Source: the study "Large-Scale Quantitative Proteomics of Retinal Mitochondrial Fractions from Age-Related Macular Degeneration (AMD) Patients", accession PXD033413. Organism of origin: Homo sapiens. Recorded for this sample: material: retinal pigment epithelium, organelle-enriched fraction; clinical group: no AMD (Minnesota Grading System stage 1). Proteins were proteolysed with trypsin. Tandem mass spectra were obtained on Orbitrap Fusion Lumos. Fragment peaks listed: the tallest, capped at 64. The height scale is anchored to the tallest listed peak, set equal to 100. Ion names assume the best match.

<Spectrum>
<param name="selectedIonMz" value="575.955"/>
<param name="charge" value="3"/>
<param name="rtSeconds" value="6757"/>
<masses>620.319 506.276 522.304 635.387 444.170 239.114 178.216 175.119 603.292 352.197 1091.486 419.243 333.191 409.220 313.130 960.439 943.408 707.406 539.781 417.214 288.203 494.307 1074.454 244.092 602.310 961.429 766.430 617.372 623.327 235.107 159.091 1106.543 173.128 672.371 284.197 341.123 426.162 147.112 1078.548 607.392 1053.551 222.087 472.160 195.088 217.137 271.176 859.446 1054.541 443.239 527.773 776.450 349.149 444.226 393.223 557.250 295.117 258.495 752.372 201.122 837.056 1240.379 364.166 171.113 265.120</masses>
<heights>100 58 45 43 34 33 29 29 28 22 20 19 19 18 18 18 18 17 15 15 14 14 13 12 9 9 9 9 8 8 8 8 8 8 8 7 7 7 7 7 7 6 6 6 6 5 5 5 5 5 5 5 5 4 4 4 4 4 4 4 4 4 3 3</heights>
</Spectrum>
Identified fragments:
y5 620.319
y4 506.276
b5 522.304
b6 635.387
b2 239.114
y1 175.119
y5-NH3 603.292
b3 352.197
y9 1091.486
y3 419.243
b4 409.220
y8 960.439
y8-NH3 943.408
y2 288.203
a5 494.307
y9-NH3 1074.454
y5-H2O 602.310
b7 766.430
b6-H2O 617.372
imm W 159.091
b10 1106.543
int(LGL) 284.197
int(D[-18.0106]GW) 341.123
a10 1078.548
a6 607.392
y2-NH3 271.176
int(LG) 171.113
Peptide: THLGLIMD[-18.0106]GWNSMIR
Chance of being right: 85%
Mods: dehydration on D8; Molecular formula: C76H120N22O20S2; Explained intensity: 64%